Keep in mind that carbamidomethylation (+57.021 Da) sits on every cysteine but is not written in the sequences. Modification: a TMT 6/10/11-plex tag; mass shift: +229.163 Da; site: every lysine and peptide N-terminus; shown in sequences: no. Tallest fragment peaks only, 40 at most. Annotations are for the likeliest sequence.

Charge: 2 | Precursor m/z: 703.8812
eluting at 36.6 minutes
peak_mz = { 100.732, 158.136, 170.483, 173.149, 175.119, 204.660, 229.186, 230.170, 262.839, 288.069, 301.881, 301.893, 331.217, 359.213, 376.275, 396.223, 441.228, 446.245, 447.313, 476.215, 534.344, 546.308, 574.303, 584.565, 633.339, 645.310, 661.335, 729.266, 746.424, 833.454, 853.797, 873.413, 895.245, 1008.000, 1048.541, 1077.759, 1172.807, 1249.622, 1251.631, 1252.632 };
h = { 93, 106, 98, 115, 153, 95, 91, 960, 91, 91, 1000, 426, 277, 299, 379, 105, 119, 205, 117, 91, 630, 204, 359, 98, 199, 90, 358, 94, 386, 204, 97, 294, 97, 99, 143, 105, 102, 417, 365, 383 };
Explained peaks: y1+ (376.275); y2+ (447.313); y3+ (534.344); y5+ (746.424); y6+ (833.454); y8+ (1048.541); b1+ (359.213); b2+ (446.245); b3+ (574.303); b4+ (661.335); b6+ (873.413); a1+ (331.217); a3+ (546.308); a4+ (633.339); whole tag (230.170)
Best candidate: ESQSPDSAK (confident, 99%)
Chemical formula: C53[13C]8H101N13[15N]2O22
Precursor mass error: +1.7 ppm
Bonds covered: 7 of 8
Observed mass: 1405.748 Da
Order taken from the database: P5-D6

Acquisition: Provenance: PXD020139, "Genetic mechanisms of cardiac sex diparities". Sample organism: Mus musculus. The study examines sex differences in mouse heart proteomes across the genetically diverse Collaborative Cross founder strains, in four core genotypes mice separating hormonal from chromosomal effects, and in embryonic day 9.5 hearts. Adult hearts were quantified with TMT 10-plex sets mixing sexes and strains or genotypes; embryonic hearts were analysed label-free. The sample: material: heart; mixed conditions: sexes and strains or genotypes in one TMT set; fraction: 3. Cleaved with trypsin. Instrument: Q Exactive HF; fragmentation: HCD.